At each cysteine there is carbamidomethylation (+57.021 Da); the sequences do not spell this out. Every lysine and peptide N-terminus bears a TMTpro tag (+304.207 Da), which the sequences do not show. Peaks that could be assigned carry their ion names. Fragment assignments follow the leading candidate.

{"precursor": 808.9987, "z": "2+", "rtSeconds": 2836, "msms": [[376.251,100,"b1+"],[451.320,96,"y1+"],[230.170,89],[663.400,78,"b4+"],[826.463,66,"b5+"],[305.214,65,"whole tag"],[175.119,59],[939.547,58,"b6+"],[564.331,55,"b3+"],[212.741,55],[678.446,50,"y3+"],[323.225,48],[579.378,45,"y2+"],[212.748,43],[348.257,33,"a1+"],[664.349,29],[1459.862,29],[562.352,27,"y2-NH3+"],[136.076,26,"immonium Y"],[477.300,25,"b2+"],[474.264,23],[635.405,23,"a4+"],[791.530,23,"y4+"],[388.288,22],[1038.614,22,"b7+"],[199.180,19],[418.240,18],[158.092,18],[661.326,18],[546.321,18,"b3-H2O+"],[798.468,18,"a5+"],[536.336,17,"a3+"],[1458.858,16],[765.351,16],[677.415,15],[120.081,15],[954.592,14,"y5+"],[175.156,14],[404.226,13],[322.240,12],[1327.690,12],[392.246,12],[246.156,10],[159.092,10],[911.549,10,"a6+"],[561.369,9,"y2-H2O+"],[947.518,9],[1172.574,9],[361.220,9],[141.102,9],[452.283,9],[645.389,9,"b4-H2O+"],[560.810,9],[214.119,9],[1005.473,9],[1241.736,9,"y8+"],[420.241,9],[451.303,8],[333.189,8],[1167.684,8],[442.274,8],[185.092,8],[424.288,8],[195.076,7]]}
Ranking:
1. ATSVYLVQK, 99%
Elemental formula: C62[13C]14H127N13[15N]4O20 | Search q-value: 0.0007 | Organism: Rattus norvegicus | Measured neutral mass: 1615.983 Da

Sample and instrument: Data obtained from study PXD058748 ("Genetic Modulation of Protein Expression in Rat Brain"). This one is from Rattus norvegicus. Conditions of this sample: material: whole brain. Proteins were cut into peptides with trypsin. Spectra from Orbitrap Fusion, fragmentation method HCD.